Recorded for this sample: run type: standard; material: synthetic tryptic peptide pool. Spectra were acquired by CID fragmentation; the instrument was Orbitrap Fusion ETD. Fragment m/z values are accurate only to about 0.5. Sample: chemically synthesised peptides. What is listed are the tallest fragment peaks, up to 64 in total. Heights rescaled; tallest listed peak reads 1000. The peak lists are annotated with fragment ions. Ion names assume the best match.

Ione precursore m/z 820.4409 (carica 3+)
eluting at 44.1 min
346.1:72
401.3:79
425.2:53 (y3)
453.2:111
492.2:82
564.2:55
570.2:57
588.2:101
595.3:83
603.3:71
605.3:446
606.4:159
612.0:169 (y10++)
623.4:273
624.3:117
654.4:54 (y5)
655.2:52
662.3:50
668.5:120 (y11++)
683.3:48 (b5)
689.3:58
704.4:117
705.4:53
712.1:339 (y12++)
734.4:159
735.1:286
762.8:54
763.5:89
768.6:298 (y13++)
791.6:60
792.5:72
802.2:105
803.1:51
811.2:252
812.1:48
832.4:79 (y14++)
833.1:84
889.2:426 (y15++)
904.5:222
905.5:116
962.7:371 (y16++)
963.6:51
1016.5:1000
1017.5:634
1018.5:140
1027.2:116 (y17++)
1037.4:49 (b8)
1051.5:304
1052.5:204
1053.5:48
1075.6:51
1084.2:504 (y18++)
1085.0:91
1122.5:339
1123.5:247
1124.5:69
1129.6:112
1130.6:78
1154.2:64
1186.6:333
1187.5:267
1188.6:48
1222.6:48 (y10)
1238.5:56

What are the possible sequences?
* YENEFLQLSLPTQLEKTHIR, probability 99%